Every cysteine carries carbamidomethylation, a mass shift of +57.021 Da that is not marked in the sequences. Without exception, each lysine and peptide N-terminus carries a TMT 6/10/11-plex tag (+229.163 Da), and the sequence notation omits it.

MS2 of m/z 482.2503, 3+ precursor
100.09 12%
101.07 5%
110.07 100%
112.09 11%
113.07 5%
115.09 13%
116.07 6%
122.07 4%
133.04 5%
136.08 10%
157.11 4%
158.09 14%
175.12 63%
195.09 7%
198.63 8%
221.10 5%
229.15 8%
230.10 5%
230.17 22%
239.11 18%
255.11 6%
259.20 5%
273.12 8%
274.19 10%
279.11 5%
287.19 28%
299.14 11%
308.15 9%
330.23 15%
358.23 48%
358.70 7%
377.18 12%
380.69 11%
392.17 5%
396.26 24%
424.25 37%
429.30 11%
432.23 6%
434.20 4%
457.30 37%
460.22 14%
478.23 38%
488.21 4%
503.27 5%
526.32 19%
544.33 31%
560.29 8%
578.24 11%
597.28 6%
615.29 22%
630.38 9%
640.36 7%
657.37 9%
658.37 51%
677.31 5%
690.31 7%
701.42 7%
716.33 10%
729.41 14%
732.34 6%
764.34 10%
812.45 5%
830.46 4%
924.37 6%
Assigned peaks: y(1) (175.12) | y(3) (377.18) | y(4) (478.23) | y(5) (615.29) | y(5) 2+ (308.15) | y(6) (716.33) | b(1) (287.19) | b(2) (358.23) | b(3) (457.30) | b(4) (544.33) | b(5) (658.37) | b(6) (729.41) | b(7) (830.46) | y(1)-H2O (157.11) | y(1)-NH3 (158.09) | y(2)-NH3 (273.12) | y(5)-H2O (597.28) | y(5)-H2O 2+ (299.14) | b(4)-H2O (526.32) | b(5)-H2O (640.36) | b(7)-H2O (812.45) | a(1) (259.20) | a(2) (330.23) | a(3) (429.30) | a(5) (630.38) | a(6) (701.42) | internal TH-H2O (221.10) | internal TH (239.11) | imm(H) (110.07) | imm(R-NH3) (112.09) | whole tag (230.17)
Top candidate: GAVSNATHTSDR (99%)
Formula: C55[13C]4H98N19[15N]O22 | Backbone bonds with an ion: 10 of 11 | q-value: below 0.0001 | From protein: Breast cancer anti-estrogen resistance protein 1 (Bcar1, Q61140) | Residues: 528-539 | Species: Mus musculus | Neutral mass: 1443.729 Da | Residues the ladder does not order: S10-D11

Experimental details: The sample was taken from Mus musculus. Experimental condition: material: skeletal muscle. Protease used: trypsin. Recorded on Q Exactive HF.